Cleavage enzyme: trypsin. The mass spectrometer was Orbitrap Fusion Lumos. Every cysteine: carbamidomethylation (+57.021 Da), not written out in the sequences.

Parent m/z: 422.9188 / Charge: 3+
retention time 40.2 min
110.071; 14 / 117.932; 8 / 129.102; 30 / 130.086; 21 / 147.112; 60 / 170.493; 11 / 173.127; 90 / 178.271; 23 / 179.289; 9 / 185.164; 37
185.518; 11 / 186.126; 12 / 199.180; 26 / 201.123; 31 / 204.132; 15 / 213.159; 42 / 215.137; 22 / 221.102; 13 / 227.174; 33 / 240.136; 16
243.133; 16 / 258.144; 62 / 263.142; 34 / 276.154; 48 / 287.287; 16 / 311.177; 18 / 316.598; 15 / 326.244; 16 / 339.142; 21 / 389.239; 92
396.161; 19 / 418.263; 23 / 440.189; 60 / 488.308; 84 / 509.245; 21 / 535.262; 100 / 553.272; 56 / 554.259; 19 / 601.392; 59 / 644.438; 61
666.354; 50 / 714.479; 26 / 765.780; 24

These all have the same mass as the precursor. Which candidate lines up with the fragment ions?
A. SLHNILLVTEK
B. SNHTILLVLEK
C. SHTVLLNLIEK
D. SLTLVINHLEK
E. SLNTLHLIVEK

B, that is, SNHTILLVLEK.

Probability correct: 0.99
Fragment ions: 110.071 immonium H; 129.102 y(1)-H2O; 130.086 y(1)-NH3; 147.112 y(1); 185.164 int LV-CO; 199.180 int IL-CO; 213.159 int LV; 215.137 int TI; 227.174 int IL; 243.133 int LE; 258.144 y(2)-H2O; 276.154 y(2); 326.244 int LLV; 339.142 b(3); 389.239 y(3); 440.189 b(4); 488.308 y(4); 535.262 b(5)-H2O; 553.272 b(5); 601.392 y(5); 666.354 b(6); 714.479 y(6)